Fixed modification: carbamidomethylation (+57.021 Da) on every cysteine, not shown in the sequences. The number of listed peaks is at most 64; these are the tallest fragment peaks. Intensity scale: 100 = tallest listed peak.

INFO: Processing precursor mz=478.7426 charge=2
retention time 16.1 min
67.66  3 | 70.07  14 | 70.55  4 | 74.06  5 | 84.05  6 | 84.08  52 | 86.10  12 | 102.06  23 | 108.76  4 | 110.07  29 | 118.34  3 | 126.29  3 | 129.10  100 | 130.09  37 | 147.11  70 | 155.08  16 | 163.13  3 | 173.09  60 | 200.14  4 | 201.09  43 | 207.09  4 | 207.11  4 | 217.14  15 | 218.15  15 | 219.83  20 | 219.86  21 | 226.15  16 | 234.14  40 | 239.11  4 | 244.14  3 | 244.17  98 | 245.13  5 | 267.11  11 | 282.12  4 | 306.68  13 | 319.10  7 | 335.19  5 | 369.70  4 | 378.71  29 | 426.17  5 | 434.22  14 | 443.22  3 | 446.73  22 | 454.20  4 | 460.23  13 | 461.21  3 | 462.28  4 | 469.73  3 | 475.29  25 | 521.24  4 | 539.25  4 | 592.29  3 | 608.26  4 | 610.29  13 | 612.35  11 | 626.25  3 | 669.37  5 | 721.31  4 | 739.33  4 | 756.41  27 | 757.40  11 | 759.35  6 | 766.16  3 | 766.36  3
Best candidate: AESGHGSLAK
Confidence: very high, 99%
PTMs: none
Monoisotopic mass: 955.4723 Da
Share of listed intensity explained: 60%
Cleavages seen: 8 of 9
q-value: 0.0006
From protein: Protein arginine methyltransferase NDUFAF7 homolog, mitochondrial (CG17726, Q9VGR2)
Species: Drosophila melanogaster
Observed mass: 955.471 Da
Peak annotations: immonium E-H2O at 84.05 | immonium K-NH3 at 84.08 | immonium L/I at 86.10 | immonium E at 102.06 | immonium H at 110.07 | y1-H2O at 129.10 | y1-NH3 at 130.09 | y1 at 147.11 | a2 at 173.09 | y2-H2O at 200.14 | b2 at 201.09 | y2 at 218.15 | int. SGH at 282.12 | y6++ at 306.68 | y7++ at 335.19 | y8-H2O++ at 369.70 | y8++ at 378.71 | y9-H2O++ at 434.22 | y9++ at 443.22 | precursor-H2O++ at 469.73 | y5 at 475.29 | y6 at 612.35 | b7 at 626.25 | y7 at 669.37 | b8-H2O at 721.31 | b8 at 739.33 | y8 at 756.41

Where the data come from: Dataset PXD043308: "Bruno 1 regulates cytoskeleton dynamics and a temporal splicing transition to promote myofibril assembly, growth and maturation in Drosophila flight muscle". The sample was taken from Drosophila melanogaster. The sample: material: flight muscle. Digestion was done with trypsin. Precursors were fragmented using HCD; instrument: Q Exactive HF.